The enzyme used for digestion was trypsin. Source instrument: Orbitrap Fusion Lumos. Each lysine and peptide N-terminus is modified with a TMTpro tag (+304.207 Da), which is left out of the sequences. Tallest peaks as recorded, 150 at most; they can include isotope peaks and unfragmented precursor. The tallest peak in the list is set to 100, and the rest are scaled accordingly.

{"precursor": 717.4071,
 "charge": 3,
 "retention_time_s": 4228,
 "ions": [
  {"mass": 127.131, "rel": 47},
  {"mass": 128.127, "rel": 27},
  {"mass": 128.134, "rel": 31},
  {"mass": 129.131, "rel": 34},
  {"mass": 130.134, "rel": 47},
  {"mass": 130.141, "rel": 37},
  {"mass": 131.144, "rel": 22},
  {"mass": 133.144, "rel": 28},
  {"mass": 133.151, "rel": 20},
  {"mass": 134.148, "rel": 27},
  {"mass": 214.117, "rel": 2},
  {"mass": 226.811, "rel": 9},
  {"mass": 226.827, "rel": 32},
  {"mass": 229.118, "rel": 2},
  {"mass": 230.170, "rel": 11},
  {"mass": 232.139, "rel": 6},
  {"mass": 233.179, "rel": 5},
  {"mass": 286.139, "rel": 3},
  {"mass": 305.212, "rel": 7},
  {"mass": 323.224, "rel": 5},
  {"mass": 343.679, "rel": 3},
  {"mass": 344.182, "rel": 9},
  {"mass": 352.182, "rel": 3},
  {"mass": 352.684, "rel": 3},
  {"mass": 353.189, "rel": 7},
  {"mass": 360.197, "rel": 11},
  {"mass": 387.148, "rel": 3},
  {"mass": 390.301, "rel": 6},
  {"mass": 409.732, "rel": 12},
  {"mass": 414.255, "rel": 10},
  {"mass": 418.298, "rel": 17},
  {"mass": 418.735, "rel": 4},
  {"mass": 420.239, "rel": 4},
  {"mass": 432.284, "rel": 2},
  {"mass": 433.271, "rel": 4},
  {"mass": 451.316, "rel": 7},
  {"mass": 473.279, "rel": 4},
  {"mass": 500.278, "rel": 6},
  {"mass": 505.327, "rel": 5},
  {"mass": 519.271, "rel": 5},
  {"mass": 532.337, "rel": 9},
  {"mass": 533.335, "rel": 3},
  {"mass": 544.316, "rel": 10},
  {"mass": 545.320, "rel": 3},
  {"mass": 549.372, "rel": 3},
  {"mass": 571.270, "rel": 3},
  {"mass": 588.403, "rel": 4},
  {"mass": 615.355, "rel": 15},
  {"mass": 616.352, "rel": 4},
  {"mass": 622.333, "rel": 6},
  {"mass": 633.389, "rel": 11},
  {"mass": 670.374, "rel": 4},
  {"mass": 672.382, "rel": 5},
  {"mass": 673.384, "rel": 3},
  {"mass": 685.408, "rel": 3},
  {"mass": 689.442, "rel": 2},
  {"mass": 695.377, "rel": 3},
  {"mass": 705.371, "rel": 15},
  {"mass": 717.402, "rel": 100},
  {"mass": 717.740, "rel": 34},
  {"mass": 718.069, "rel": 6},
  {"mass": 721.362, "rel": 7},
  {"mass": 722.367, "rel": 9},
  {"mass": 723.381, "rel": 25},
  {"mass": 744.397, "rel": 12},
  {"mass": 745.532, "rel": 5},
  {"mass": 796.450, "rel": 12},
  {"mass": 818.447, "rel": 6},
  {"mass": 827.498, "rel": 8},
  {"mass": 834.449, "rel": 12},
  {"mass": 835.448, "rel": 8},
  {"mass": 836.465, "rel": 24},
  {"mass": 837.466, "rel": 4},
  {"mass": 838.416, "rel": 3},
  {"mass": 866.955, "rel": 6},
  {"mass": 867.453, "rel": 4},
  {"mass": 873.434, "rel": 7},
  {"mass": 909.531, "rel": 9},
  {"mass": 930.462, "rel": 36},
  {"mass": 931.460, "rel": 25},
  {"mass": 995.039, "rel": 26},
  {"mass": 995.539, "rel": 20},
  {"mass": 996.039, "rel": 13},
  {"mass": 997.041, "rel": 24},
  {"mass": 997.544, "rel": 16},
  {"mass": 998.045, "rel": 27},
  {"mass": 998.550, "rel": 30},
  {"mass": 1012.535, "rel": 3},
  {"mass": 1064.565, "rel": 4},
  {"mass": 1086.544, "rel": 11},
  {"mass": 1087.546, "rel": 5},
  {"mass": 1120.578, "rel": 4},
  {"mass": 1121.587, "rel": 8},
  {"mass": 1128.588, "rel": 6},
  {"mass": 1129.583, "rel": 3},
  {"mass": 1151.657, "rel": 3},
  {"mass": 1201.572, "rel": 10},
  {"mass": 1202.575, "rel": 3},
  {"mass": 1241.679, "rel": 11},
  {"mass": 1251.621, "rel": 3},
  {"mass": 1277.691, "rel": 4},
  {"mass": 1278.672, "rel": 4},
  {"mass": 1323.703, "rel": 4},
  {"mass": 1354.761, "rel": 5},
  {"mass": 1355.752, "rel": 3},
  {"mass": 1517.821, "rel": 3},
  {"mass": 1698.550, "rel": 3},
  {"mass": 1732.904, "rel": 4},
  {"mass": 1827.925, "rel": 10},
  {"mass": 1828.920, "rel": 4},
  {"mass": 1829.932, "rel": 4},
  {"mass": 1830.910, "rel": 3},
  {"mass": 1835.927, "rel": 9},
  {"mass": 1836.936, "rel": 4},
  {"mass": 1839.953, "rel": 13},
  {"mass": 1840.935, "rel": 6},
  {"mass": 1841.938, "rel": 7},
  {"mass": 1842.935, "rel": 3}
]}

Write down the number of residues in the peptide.
A total of 13 residues.

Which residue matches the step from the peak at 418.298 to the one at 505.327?
The residue matching the gap of 87.029 is serine (S), residue mass 87.032.

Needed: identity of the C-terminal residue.
It is arginine (R).

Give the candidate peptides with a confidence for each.
LSQYILEGDKGYR (near certain, 99%)

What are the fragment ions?
  127.131 tag reporter
  128.127 tag reporter
  128.134 tag reporter
  129.131 tag reporter
  130.134 tag reporter
  130.141 tag reporter
  131.144 tag reporter
  133.144 tag reporter
  133.151 tag reporter
  134.148 tag reporter
  305.212 whole tag
  390.301 a1
  414.255 y4^2+
  418.298 b1
  500.278 y6^2+
  505.327 b2
  633.389 b3
  717.402 parent^3+
  717.740 parent^3+ isotope
  718.069 parent^3+ 2nd isotope
  796.450 b4
  827.498 y4
  866.955 y12^2+
  867.453 y12^2+ isotope
  909.531 b5
  1128.588 y7
  1129.583 y7 isotope
  1151.657 b7
  1241.679 y8
  1323.703 b9
  1354.761 y9
  1517.821 y10
  1732.904 y12
Probable co-eluting peptide: DTTTIIDGVGEEAAIQGR [z=3] - y2 232.139, y3 360.197, y4 473.279, y5 544.316, y6 615.355, b3 622.333, b4 723.381, y7 744.397, b5 836.465, y8 873.434, y9 930.462, y11 1086.544, b8 1121.587, y12 1201.572, b10 1277.691